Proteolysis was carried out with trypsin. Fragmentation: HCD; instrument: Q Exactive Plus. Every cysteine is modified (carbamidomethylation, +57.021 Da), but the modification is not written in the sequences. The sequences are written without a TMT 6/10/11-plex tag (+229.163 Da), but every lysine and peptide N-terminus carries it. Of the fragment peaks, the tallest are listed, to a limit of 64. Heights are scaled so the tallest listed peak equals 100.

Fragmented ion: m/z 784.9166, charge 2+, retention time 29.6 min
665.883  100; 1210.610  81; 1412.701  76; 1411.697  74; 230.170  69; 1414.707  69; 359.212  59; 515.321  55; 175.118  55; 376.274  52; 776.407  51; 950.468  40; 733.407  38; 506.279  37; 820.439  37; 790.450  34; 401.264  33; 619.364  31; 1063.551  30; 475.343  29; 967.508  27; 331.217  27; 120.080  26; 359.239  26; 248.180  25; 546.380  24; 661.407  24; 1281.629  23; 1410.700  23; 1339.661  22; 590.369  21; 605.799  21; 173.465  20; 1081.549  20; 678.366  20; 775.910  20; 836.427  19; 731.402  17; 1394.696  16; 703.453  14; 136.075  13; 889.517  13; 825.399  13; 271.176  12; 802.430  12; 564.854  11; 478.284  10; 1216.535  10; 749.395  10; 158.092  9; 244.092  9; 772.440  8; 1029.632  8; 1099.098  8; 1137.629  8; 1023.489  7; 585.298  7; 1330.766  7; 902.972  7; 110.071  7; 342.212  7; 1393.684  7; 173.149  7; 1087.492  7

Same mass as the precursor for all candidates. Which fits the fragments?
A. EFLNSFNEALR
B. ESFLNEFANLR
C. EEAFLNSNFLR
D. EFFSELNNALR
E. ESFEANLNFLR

Choice A (EFLNSFNEALR). For the b and y ions, the match counts are 14 for A, 7 for B, 5 for C, 8 for D and 5 for E.

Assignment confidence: almost certain, 99%
Peak assignments: 175.118 [y1], 359.239 [y3], 749.395 [y6], 836.427 [y7], 950.468 [y8], 1063.551 [y9], 359.212 [b1], 506.279 [b2], 619.364 [b3], 733.407 [b4], 820.439 [b5], 967.508 [b6], 1081.549 [b7], 1281.629 [b9], 158.092 [y1-NH3], 271.176 [y2-NH3], 342.212 [y3-NH3], 585.298 [y5-NH3], 802.430 [b5-H2O], 331.217 [a1], 478.284 [a2], 775.910 [parent-H2O^2], 776.407 [parent-NH3^2], 244.092 [NE internal], 120.080 [imm. F], 230.170 [whole tag]